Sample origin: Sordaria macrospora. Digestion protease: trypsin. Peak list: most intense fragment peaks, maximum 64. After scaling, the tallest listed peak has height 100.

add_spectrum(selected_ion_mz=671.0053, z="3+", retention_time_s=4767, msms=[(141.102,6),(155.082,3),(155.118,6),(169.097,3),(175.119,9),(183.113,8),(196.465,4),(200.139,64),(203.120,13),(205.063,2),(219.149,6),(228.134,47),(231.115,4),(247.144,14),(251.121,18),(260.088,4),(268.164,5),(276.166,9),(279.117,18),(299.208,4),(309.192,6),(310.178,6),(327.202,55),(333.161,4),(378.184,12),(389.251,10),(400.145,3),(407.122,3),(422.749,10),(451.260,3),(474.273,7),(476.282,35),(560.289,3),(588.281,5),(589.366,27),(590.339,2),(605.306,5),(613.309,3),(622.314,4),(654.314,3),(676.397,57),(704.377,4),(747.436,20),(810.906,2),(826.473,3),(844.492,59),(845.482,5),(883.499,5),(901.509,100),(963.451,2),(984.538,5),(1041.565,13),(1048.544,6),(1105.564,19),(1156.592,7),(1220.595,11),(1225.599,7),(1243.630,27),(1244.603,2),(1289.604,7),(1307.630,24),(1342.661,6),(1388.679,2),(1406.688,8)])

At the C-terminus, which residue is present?
Arginine, symbol R.

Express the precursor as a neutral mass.
Using (m/z − 1.00728) × 3, the mass is 2009.994 Da.

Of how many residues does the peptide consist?
It has 19 residues.

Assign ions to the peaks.
y1	175.119
y2	276.166
y3	389.251
y4	476.282
y5	589.366
y6	676.397
y7	747.436
y8	844.492
y8^2+	422.749
y9	901.509
y9^2+	451.260
y10	1048.544
y11	1105.564
y12	1220.595
y13	1307.630
y13^2+	654.314
y14	1406.688
b2	228.134
b3	327.202
b4	474.273
b5	605.306
b6	704.377
b9	963.451
y8-H2O	826.473
y9-H2O	883.499
y11-CH4SO	1041.565
y12-CH4SO	1156.592
y13-CH4SO	1243.630
y13-H2O	1289.604
y13-CH4SO^2+	622.314
y14-H2O	1388.679
b3-H2O	309.192
b3-NH3	310.178
b5-NH3	588.281
a2	200.139
a3	299.208
int(PA-CO)	141.102
int(GP)	155.082
int(PA)	169.097
int(MV-CO)	203.120
int(GM(ox))	205.063
int(VF-CO)	219.149
int(MV)	231.115
int(VF)	247.144
int(FM-CO)	251.121
int(SDG)	260.088
int(FM)	279.117
int(VFM)	378.184
int(SDGM(ox))	407.122

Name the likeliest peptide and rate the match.
NLVFMVSDGM(ox)GPASLSLTR
Confidence in the match: firm, 99%

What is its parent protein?
Alkaline phosphatase (SMACR_01952, A0A8S8ZLL2), residues 95 to 113.

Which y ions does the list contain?
y1, y2, y3, y4, y5, y6, y7, y8, y9, y10, y11, y12, y13 and y14.